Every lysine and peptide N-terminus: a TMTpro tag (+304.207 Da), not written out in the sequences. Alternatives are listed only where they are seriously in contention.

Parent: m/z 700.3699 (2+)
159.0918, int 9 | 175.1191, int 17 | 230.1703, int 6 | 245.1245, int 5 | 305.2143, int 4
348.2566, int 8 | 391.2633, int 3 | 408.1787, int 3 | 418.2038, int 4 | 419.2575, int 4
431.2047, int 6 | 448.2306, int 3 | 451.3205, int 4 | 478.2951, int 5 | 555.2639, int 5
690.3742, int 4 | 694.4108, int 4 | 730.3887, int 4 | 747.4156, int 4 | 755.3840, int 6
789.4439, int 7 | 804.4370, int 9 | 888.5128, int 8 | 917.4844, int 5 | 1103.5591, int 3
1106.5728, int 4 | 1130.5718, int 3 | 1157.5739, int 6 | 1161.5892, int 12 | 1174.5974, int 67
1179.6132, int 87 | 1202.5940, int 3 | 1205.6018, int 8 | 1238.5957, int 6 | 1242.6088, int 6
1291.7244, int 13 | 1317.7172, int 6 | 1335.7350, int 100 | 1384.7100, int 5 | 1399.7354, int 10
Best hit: NSM[Oxidation]TVVWSR, favoured, 75%
Observed mass: 1398.725 Da
Assigned peaks: {"159.0918": "imm. W", "175.1191": "y1", "245.1245": "y2-NH3", "305.2143": "tag ion", "391.2633": "a1", "419.2575": "b1", "431.2047": "y3-NH3", "448.2306": "y3", "478.2951": "a2", "690.3742": "b4-CH4SO", "730.3887": "y6-NH3", "747.4156": "y6", "789.4439": "b5-CH4SO", "888.5128": "b6-CH4SO", "917.4844": "y8-CH4SO", "1399.7354": "prec"}

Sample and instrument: Organism(s): Homo sapiens. The digest was prepared with trypsin. Recorded on Q Exactive HF-X. Charge deconvolution was applied to those fragments whose charge was readable.